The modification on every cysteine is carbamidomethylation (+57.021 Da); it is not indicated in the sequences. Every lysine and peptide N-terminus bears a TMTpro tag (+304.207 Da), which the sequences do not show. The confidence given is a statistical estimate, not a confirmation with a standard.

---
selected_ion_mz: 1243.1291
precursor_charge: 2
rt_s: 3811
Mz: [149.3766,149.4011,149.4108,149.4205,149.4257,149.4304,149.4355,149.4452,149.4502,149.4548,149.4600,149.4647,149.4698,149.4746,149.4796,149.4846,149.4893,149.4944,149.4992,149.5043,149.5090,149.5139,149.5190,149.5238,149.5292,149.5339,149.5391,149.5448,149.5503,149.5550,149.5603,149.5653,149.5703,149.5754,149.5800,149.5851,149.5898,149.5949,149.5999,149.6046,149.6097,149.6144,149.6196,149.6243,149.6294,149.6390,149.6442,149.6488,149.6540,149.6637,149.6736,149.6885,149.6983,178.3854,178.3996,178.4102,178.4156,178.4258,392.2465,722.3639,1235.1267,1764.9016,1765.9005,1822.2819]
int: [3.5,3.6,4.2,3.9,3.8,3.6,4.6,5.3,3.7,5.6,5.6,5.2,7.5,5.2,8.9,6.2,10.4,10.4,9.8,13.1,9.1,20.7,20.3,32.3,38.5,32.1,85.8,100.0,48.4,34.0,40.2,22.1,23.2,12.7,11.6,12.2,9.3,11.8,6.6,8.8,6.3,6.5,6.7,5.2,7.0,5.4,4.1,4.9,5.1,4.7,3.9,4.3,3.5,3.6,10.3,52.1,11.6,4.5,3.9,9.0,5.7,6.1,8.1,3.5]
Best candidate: SGSADGEQNLCLSVLSSTSLR
Confidence: tentative
Next best: none in contention
Observed mass: 2484.244 Da
Fragment annotation: 392.2465 b1 | 722.3639 b5

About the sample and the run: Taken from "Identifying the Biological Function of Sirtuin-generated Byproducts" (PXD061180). The sample analysed here came from Homo sapiens. Sample details: strain: HCT116; material: cell lysate; extract: soluble fraction after 48-58 °C heat gradient; multiplexed treatments: water control, O-acetyl-ADP-ribose, ADP-ribose, nicotinamide, NAD, AMP (1 mM each). Enzymatic digestion was performed using trypsin. Instrument and fragmentation method: Orbitrap Fusion Lumos, HCD.